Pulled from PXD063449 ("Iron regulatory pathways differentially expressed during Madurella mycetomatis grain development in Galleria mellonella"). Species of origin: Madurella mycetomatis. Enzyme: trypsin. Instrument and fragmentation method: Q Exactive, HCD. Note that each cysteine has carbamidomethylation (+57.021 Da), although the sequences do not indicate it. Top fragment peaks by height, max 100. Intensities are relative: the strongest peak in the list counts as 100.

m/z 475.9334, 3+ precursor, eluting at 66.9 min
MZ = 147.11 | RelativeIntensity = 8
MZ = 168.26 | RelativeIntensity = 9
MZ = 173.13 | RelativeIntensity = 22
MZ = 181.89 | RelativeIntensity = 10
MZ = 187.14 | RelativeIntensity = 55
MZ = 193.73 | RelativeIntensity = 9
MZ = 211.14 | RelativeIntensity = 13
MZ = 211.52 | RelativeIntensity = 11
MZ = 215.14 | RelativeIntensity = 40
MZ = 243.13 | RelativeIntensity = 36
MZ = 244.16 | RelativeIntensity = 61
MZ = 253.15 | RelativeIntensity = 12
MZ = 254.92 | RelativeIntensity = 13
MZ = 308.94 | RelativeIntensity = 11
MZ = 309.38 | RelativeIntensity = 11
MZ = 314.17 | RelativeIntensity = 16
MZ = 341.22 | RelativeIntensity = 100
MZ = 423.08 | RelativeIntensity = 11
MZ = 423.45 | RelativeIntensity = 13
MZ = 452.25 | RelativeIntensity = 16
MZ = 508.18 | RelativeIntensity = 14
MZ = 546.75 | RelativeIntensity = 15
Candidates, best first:
* TLLEAIDSIEPPK 90%
Monoisotopic mass: 1424.7763 Da; Precursor error: +1.5 ppm; Source protein: Elongation factor 1-alpha (A0A6B9ESN0); Residues: 181-193; Protein's organism: Madurella mycetomatis; Neutral mass: 1424.778 Da
Assigned peaks:
- y_1 +K, 147.11
- y_2 +P, 244.16
- y_3 +P, 341.22
- b_2 +TL, 215.14
- y_4-H2O, 452.25
- a_2, 187.14
- int LE, 243.13
- int LEA, 314.17